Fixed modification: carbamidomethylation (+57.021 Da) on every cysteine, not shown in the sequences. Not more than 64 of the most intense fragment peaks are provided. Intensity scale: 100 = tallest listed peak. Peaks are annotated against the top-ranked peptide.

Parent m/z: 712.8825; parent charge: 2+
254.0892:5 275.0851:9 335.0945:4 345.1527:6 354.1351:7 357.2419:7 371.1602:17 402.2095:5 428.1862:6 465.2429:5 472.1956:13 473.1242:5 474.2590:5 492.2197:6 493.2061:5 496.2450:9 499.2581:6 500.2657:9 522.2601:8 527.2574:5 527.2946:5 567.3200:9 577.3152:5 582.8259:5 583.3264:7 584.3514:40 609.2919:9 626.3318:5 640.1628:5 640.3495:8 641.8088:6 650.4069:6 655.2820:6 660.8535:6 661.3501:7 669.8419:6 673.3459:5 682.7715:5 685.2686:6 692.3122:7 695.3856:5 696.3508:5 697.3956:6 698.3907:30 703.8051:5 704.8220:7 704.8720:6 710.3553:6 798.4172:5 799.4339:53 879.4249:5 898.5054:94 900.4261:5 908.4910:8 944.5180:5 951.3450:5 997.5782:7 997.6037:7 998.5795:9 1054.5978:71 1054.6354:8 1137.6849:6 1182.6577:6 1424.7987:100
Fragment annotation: {"y5": 584.3514, "y6": 698.3907, "y7": 799.4339, "y8": 898.5054, "y9": 997.5782, "y10": 1054.5978, "y11": 1182.6577, "b3": 371.1602, "b4": 428.1862, "b5": 527.2574, "b6": 626.3318, "y5-NH3": 567.3200, "y11-H2O^2": 582.8259, "y11-NH3^2": 583.3264, "b3-NH3": 354.1351, "b6-NH3": 609.2919, "b7-NH3": 710.3553, "a5": 499.2581}
Peptide: NQQGVVTNPNVVR
Confidence in the match: 99%
Mods: none; Formula: C59H101N21O20; Monoisotopic mass: 1423.7532 Da; Mass error: -1.9 ppm; Matched intensity: 50%; Backbone bonds with an ion: 7 of 12; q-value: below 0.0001; Protein match: Zona pellucida protein AX 4 isoform X1 (zpax4, A0A6P6PNG0); Position in protein: 541-553; Measured neutral mass: 1423.750 Da; Stretches of unproven order: N1-Q2, P9-R13

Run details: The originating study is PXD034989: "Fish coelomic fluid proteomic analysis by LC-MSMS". Digestion protease: trypsin. For these measurements the instrument was timsTOF Pro.